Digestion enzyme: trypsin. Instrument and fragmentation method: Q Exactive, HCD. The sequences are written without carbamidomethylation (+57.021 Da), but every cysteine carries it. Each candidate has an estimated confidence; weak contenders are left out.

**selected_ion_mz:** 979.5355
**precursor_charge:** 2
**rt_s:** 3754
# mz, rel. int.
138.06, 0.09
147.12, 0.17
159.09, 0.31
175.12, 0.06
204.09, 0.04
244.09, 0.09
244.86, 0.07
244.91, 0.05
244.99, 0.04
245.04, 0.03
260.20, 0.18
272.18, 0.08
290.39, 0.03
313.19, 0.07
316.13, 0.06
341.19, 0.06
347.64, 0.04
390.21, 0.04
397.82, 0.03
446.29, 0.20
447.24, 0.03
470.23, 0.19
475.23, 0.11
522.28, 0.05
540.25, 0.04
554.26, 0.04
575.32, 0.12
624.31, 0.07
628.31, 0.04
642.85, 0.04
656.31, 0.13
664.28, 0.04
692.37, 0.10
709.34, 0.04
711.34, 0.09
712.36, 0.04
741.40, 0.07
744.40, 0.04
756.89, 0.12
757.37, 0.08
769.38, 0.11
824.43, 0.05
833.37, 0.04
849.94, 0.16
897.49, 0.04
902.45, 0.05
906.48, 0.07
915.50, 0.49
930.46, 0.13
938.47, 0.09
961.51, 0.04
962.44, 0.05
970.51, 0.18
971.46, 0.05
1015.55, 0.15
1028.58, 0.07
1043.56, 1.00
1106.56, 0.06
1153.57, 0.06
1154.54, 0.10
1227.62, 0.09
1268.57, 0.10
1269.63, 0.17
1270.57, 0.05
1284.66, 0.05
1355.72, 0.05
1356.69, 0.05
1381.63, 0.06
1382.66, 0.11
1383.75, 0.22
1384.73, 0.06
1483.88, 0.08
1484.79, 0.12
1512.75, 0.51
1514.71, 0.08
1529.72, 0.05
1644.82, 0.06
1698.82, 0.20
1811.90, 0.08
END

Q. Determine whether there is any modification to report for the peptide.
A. None to report.

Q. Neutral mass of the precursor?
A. 1957.056 Da; that is (m/z − 1.00728) times 2.

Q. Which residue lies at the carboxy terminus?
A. Lysine, i.e. K.

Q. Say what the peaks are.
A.
mz,ion
147.12,y1
260.20,y2
446.29,y3
575.32,y4
915.50,y8
1028.58,y9
475.23,b5
930.46,b10
1043.56,b11
522.28,b11++
1227.62,b13
1284.66,b14
642.85,b14++
1383.75,b15
692.37,b15++
1512.75,b16
756.89,b16++
1698.82,b17
849.94,b17++
1811.90,b18
906.48,b18++
897.49,y8-H2O
244.09,b3-H2O
554.26,b6-H2O
656.31,b7-NH3
1484.79,a16
970.51,prec-H2O++
316.13,internal EW
470.23,internal PSGVE
159.09,immonium W

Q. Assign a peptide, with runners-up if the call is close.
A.
1) SSSGRPTASVIPSGVEWIK (99%)

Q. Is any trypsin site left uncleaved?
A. There are none.

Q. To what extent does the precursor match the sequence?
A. The mass error is +15.1 ppm, as the calculated m/z is 979.5207.

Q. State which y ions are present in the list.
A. y1, y2, y3, y4, y8 and y9.